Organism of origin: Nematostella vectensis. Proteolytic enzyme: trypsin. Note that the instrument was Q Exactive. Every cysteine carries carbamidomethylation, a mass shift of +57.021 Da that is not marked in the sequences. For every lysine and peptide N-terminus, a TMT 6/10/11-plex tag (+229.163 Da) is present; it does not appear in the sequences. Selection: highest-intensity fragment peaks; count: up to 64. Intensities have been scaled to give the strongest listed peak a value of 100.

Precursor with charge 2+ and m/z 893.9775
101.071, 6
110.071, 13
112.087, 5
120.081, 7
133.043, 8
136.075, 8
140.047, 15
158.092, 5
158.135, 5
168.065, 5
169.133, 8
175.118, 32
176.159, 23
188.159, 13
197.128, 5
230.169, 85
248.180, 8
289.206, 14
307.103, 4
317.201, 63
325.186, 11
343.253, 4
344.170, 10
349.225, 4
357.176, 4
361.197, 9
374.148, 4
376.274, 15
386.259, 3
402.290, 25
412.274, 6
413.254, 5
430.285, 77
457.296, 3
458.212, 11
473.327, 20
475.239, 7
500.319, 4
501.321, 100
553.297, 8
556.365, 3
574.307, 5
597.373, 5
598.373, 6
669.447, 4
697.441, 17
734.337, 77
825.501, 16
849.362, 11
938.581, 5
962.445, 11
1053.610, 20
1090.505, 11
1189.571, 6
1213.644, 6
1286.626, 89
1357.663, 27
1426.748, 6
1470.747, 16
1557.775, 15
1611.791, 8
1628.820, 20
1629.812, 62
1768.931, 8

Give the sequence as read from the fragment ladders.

Precursor record: m/z 893.9775 | charge 2+ | neutral mass 1785.940 Da.

Reading from the C-terminal end, the y series starts at water plus a proton (19.018):
y1 175.118: +156.100 = R
y2 361.197: +186.079 = W
y3 475.239: +114.042 = N
y4 574.307: +99.068 = V
y5 734.337: +160.030 = C(+57.02)
y6 849.362: +115.025 = D
y7 962.445: +113.083 = L/I
y8 1090.505: +128.060 = Q
y9 1189.571: +99.066 = V
y10 1286.626: +97.055 = P
y11 1357.663: +71.037 = A
y12 1470.747: +113.084 = L/I
From the final y ion to the full peptide (MH+): 316.20 = S with the terminal +229.16

b ions, from the N-terminus, starting at a proton (1.007):
b1 317.201: +316.194 = S with the terminal +229.16
b2 430.285: +113.084 = L/I
b3 501.321: +71.036 = A
b4 598.373: +97.052 = P
b5 697.441: +99.068 = V
b6 825.501: +128.060 = Q
b7 938.581: +113.080 = L/I
b8 1053.610: +115.029 = D
b9 1213.644: +160.034 = C(+57.02)
b11 1426.748: +213.104 = a gap that fits G + R, or N + V (order open)
Remaining mass between the last b ion and MH+ - H2O: 342.19 = a gap that fits R + W (order open)

Peptide: SLAPVQLDCVNWR | calculated mass: 1785.940 Da. Note that the steps do not separate L from I.

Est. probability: 99%
Labelled peaks: 501.321 (b3), 1286.626 (y10), 230.169 (whole tag), 734.337 (y5), 430.285 (b2), 317.201 (b1), 175.118 (y1), 1357.663 (y11), 402.290 (a2), 473.327 (a3), 1053.610 (b8), 697.441 (b5), 1470.747 (y12), 825.501 (b6), 289.206 (a1), 1090.505 (y8), 962.445 (y7), 849.362 (y6), 458.212 (y3-NH3), 325.186 (PVQ internal), 344.170 (y2-NH3), 361.197 (y2), 133.043 (imm. C(cam)), 553.297 (PVQLD internal), 169.133 (PV-CO internal), 475.239 (y3), 412.274 (b2-H2O), 1189.571 (y9), 598.373 (b4), 1426.748 (b11), 101.071 (imm. Q), 1213.644 (b9), 112.087 (imm. R-NH3), 197.128 (PV internal), 574.307 (y4), 158.092 (y1-NH3), 938.581 (b7), 669.447 (a5), 374.148 (CVN internal), 357.176 (QLD internal)